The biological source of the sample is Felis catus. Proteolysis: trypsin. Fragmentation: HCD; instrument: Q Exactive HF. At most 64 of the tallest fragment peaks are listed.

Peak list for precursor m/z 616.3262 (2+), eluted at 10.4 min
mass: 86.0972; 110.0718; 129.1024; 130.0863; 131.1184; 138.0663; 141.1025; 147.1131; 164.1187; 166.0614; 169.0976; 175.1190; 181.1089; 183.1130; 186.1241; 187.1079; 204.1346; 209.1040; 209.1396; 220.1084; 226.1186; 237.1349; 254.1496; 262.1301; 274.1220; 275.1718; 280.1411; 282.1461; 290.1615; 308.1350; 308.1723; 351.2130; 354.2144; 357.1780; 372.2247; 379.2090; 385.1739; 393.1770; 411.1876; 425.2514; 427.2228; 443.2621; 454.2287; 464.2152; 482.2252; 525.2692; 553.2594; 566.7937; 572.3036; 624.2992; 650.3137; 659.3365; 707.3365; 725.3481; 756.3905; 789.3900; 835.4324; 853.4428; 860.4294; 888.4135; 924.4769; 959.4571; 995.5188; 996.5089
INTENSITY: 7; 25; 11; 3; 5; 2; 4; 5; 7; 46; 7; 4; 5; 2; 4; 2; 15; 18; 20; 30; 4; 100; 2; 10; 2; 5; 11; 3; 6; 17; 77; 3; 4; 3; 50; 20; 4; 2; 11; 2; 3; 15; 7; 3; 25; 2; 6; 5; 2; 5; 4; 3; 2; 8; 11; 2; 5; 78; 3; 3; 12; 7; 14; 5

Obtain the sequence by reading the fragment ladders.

For precursor m/z 616.3262 and charge 2+: neutral mass 1230.638 Da.

y series, read from the C-terminus, starting from water plus a proton (19.018):
y1 147.1131: +128.0953 = K
y2 204.1346: +57.0215 = G
y3 275.1718: +71.0372 = A
y4 372.2247: +97.0529 = P
y5 443.2621: +71.0374 = A
y6 572.3036: +129.0415 = E
y7 659.3365: +87.0329 = S
y8 756.3905: +97.0540 = P
y9 853.4428: +97.0523 = P
y10 924.4769: +71.0341 = A
y11 995.5188: +71.0419 = A
MH+ - last y ion: 236.13 = a mass that would fit H + V

b ladder (N-terminus first), start = proton (1.007):
b2 237.1349: +236.1276 = a mass that would fit H + V
b3 308.1723: +71.0374 = A
b4 379.2090: +71.0367 = A
b? 789.3900: +410.1810 = a gap, not read here
b? 860.4294: +71.0394 = A

Putting the steps together: <gap 236.1276>AAPPSEAPAGK. This is not a full sequence.

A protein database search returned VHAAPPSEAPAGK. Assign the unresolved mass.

The gap of 236.1276 is VH, calculated 236.127.
Total: 1230.636 Da calculated, 1230.638 Da from the precursor.

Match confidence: high
Annotation: 110.0718 (H immonium), 129.1024 (y1-H2O), 130.0863 (y1-NH3), 141.1025 (int. AP-CO), 147.1131 (y1), 169.0976 (int. AP), 181.1089 (int. HA-CO), 186.1241 (y2-H2O), 187.1079 (y2-NH3), 204.1346 (y2), 209.1040 (int. HA), 209.1396 (a2), 226.1186 (int. PAG), 237.1349 (b2), 275.1718 (y3), 280.1411 (int. HAA), 282.1461 (int. PPS), 290.1615 (b3-H2O), 308.1723 (b3), 351.2130 (a4), 354.2144 (y4-H2O), 372.2247 (y4), 379.2090 (b4), 385.1739 (int. PSEA), 411.1876 (int. PPSE), 427.2228 (y9++), 443.2621 (y5), 454.2287 (y10-NH3++), 482.2252 (int. PPSEA), 553.2594 (int. PSEAPA), 566.7937 (y12++), 572.3036 (y6), 659.3365 (y7), 756.3905 (y8), 789.3900 (b8), 835.4324 (y9-H2O), 853.4428 (y9), 860.4294 (b9), 924.4769 (y10), 995.5188 (y11)